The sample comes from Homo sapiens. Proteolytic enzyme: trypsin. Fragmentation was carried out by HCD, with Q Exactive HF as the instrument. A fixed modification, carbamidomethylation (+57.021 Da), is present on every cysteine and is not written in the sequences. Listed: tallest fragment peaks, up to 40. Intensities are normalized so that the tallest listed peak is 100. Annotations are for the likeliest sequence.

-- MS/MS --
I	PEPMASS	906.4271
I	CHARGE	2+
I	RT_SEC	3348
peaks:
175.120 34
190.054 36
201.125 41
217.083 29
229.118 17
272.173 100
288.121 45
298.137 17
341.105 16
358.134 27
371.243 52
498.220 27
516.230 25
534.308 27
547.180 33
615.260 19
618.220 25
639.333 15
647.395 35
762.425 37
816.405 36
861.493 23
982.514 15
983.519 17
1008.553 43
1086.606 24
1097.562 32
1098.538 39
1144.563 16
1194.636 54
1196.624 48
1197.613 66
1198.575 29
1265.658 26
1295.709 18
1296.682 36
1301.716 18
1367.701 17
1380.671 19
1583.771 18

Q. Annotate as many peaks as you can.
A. y1 = 175.120; b1 = 190.054; internal-DL-CO = 201.125; internal-DL = 229.118; y2 = 272.173; y3 = 371.243; y4 = 534.308; b4 = 547.180; b5 = 618.220; y5 = 647.395; y6 = 762.425; y7 = 861.493; y8 = 1008.553; y10 = 1194.636; y11 = 1265.658; y12 = 1380.671

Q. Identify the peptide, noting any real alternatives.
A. [+42.0106]-M[+15.9949]QNDAGEFVDLYVPR
Assignment confidence: 0.99
Could also be: n/a